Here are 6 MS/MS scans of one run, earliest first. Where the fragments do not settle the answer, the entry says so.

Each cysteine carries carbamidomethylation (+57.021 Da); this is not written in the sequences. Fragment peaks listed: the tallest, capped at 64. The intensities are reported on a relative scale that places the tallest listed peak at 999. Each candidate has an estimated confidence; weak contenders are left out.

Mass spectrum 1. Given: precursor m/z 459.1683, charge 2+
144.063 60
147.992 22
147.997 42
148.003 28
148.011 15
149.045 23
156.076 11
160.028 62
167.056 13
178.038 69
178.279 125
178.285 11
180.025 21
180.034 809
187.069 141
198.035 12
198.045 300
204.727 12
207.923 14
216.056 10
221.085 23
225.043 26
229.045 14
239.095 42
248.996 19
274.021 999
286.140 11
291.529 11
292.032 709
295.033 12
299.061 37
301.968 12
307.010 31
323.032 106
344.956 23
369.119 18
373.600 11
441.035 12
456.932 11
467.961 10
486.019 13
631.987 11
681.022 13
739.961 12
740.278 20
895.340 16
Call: no reliable match

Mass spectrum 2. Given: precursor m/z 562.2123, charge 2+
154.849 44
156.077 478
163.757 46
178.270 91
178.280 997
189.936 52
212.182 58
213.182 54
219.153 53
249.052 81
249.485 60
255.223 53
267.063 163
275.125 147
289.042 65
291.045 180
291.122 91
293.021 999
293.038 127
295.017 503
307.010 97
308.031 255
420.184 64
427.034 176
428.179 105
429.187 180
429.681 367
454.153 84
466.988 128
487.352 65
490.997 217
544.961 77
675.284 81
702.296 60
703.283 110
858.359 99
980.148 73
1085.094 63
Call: no reliable match

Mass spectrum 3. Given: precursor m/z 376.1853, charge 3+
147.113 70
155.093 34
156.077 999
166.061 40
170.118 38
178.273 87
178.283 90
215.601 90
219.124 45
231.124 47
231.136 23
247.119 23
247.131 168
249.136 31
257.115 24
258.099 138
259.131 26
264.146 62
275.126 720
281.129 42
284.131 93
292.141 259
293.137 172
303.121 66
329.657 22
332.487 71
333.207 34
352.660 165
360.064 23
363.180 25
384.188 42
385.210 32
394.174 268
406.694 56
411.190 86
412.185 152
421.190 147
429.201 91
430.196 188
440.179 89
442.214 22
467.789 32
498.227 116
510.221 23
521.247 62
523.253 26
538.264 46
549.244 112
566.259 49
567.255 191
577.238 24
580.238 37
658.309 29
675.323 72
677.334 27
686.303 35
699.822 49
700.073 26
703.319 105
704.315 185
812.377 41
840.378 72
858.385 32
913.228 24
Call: no confident match

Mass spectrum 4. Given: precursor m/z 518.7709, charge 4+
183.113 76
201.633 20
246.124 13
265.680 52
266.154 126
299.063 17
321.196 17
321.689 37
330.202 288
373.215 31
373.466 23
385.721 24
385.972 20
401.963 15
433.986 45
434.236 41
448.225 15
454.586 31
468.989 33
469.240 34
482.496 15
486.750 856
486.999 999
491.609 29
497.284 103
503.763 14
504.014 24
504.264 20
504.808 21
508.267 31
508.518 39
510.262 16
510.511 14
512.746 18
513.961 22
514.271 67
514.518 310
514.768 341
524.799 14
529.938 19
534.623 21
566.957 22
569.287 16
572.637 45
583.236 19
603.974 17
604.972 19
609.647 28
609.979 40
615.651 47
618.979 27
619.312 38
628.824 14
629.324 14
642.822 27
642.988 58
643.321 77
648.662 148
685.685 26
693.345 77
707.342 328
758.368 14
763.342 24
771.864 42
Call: no confident match

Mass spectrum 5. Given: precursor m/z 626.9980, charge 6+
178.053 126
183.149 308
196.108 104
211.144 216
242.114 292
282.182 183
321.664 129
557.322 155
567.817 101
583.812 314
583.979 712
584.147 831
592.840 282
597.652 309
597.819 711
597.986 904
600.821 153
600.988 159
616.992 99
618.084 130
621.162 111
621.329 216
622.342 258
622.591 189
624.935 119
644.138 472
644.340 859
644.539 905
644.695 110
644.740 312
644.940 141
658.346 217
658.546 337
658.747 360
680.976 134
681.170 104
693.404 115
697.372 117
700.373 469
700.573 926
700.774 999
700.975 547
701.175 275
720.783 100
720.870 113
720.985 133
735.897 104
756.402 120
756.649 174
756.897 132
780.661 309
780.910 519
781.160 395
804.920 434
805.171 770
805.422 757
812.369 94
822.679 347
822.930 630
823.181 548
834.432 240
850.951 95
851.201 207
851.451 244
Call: no reliable match

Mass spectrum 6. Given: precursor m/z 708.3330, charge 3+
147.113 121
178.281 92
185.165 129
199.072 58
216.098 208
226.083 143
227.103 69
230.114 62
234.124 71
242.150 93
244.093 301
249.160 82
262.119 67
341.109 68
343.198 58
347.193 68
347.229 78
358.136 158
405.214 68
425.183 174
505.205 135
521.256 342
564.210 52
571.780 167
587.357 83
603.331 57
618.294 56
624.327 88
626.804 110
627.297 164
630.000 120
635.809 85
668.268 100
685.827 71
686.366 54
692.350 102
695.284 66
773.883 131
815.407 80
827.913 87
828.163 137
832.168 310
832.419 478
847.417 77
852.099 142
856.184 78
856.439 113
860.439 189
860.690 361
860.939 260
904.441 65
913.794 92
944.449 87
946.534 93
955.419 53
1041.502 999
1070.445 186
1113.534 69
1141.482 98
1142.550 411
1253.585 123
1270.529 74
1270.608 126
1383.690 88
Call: not identified

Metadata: Species listed for the study: Homo sapiens and Mus musculus. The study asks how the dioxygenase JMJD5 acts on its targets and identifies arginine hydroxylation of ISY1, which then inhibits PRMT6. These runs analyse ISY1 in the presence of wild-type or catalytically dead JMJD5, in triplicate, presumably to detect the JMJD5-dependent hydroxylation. Sample conditions: genotype: JMJD5 catalytically dead mutant. enzyme=trypsin. Which instrument and fragmentation? Orbitrap Fusion Lumos and HCD.